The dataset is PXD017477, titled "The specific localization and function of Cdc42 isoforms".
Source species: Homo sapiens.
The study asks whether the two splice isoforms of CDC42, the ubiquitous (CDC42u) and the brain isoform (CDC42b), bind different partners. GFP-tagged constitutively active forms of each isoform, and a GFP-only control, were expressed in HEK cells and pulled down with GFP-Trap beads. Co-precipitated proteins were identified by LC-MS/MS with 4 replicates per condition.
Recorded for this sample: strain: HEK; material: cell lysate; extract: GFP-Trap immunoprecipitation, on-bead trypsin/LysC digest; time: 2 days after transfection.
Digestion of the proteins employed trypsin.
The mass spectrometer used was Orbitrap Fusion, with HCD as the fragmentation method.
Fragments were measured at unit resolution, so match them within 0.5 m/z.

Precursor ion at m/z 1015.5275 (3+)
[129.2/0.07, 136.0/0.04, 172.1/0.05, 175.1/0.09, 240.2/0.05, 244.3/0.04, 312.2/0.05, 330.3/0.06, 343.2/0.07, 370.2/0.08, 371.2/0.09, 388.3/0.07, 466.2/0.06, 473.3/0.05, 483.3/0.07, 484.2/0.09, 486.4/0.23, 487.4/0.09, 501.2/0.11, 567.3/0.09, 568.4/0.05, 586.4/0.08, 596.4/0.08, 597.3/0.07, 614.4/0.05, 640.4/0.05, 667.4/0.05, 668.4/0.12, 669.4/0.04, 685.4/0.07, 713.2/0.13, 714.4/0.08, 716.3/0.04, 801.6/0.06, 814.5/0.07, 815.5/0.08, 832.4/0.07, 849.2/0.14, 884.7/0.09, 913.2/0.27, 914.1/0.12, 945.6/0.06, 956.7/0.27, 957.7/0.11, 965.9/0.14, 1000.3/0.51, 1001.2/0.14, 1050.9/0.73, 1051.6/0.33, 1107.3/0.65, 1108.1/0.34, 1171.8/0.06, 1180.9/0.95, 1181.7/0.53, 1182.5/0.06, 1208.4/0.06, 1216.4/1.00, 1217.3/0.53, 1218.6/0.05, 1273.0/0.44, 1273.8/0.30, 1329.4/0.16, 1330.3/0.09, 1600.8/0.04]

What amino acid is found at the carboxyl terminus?
Arginine, R.

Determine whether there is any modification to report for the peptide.
No modification to report.

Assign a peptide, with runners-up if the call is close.
GNSELLAFLTSSGAGSQPEAQRELDVVLR, 0.99

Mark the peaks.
{"172.1": "b(2)", "175.1": "y(1)", "371.2": "b(4)-NH3", "388.3": "b(4)", "483.3": "b(5)-H2O", "484.2": "b(5)-NH3", "486.4": "y(4)", "487.4": "y(4) 13C", "501.2": "b(5)", "567.3": "b(11)++", "596.4": "b(6)-H2O", "614.4": "b(6)", "668.4": "b(7)-NH3", "669.4": "b(7)-NH3 13C", "685.4": "b(7)", "713.2": "y(12)++", "814.5": "b(8)-H2O", "815.5": "b(8)-NH3", "832.4": "b(8)", "849.2": "y(15)++", "884.7": "y(16)++", "913.2": "y(17)++", "945.6": "b(9)", "956.7": "y(18)++", "1000.3": "y(19)++", "1050.9": "y(20)++", "1107.3": "y(21)++", "1171.8": "y(22)-H2O++", "1180.9": "y(22)++", "1216.4": "y(23)++", "1273.0": "y(24)++", "1329.4": "y(25)++"}

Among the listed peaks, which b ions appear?
b2, b4, b5, b6, b7, b8, b9 and b11.